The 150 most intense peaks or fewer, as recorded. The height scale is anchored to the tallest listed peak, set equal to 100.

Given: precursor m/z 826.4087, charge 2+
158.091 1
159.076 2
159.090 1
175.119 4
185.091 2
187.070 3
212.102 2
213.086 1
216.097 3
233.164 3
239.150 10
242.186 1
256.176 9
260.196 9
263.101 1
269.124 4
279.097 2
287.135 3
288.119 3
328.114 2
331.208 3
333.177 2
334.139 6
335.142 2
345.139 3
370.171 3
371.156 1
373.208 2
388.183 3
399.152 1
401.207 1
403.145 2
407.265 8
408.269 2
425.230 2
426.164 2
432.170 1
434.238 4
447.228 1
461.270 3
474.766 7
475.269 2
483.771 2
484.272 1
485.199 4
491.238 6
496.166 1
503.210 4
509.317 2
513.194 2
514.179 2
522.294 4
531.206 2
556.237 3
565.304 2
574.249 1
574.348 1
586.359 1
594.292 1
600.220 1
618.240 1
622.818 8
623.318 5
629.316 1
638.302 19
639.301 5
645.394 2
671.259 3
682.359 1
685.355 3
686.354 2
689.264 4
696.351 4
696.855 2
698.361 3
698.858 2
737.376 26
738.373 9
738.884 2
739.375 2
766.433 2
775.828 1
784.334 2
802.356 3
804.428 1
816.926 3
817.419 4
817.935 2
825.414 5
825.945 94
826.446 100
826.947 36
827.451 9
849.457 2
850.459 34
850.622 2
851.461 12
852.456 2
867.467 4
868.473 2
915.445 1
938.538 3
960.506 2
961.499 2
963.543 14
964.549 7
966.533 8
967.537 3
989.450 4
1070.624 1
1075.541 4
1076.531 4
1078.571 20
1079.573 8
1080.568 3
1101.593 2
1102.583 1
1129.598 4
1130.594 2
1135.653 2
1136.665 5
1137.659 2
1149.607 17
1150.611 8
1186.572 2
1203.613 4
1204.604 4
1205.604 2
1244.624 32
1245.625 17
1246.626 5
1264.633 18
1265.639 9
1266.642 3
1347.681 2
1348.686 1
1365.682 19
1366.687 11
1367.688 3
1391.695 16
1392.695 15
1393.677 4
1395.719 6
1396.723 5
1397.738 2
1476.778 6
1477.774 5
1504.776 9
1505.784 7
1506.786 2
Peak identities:
y1 175.119
y3 331.208
y4 491.238
y5 638.302
y6 737.376
y7 850.459
y8 963.543
y9 1078.571
y10 1149.607
y11 1264.633
y12 1365.682
b2 159.076
b3 287.135
b4 388.183
b5 503.210
b6 574.249
b8 802.356
b9 915.445
y1-NH3 158.091
y12-H2O 1347.681
b3-H2O 269.124
b4-H2O 370.171
b4-NH3 371.156
b5-H2O 485.199
b6-H2O 556.237
b7-H2O 671.259
internal DA 187.070
internal SQ 216.097
internal TDA 288.119
internal QTD 345.139
internal TDAD 403.145
internal SQTD 432.170
y5 isotope 639.301
y6 isotope 738.373
y6 2nd isotope 739.375
y7 isotope 851.461
y7 2nd isotope 852.456
y8 isotope 964.549
y9 isotope 1079.573
y9 2nd isotope 1080.568
y10 isotope 1150.611
y11 isotope 1265.639
y11 2nd isotope 1266.642
y12-H2O isotope 1348.686
y12 isotope 1366.687
y12 2nd isotope 1367.688
Ranked matches:
1. ASQTDADIIVFC[Carbamidomethyl]GVR, probability 99%
Modified residues: carbamidomethylation on C12
Elemental formula: C70H114N20O24S
Calculated mass: 1650.8036 Da
Intensity explained: 34%
Bond coverage: 12 of 14
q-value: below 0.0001
Protein: Quinolinate synthase (nadA, O67730)
Residues: 62-76
Species: Aquifex aeolicus
Observed mass: 1650.803 Da
Residues the ladder does not order: A1-S2, G13-V14
Probable second peptide in the scan: VRPGVEQTVYDFIK/2 at m/z 825.94, with b2 256.176, y2 260.196, y3 407.265, b5 509.317, y4 522.294, y5 685.355, b8 867.467, b9 966.533, b10 1129.598, b11 1244.624, b12 1391.695, y12 1395.719, b13 1504.776

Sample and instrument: Sample species: Aquifex aeolicus. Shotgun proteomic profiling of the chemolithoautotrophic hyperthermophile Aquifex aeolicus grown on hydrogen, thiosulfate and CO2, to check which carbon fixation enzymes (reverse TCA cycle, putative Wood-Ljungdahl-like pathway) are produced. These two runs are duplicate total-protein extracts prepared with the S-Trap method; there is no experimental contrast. Digestion protease: trypsin. The instrument in this experiment was Q Exactive; ions were fragmented by HCD.